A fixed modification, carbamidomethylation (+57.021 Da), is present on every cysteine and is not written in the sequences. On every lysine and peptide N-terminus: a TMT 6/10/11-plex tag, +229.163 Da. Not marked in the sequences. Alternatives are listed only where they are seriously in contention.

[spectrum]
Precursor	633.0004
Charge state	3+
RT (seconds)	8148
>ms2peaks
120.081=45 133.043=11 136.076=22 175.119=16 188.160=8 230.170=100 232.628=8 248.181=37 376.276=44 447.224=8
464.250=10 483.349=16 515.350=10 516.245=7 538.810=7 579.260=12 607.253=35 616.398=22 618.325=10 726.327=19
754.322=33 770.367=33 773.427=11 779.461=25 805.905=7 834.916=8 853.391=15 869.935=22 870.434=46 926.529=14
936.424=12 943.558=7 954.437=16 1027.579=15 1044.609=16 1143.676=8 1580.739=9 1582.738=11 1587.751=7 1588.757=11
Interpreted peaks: y1 +K (376.28), y5 (943.56), y6 +T (1044.61), y7 +V (1143.68), y10^2+ +CCF (805.91), b2 +GC (447.22), b3 +C (607.25), b4 +F (754.32), b5 +V (853.39), b6 +T (954.44), y2-NH3 (515.35), y3-NH3 (616.40), y4-NH3 (779.46), y5-NH3 (926.53), y6-NH3 (1027.58), b6-H2O (936.42), a3 (579.26), a4 (726.33), imm F (120.08), imm C(cam) (133.04), imm Y (136.08), intact tag (230.17)
Top candidate: GCCFVTFYTRK
Certainty: 99%
Not ruled out: -
Formula: C80[13C]8H135N19[15N]2O21S2; Calculated mass: 1895.9792 Da; Precursor mass error: +0.1 ppm; Share of listed intensity explained: 64%; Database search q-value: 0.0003; Residues whose order the peaks leave open: F7-R10

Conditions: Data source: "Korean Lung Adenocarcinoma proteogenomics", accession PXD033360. Source organism: Homo sapiens. Conditions of this sample: material: lung tissue; clinical group: never-smoker lung adenocarcinoma without EGFR or ALK alteration; extract: tryptic peptides, high-pH reversed-phase fraction, global proteome; fraction: 23. Peptides were produced with trypsin as the protease. How were the spectra acquired? On Q Exactive, using HCD.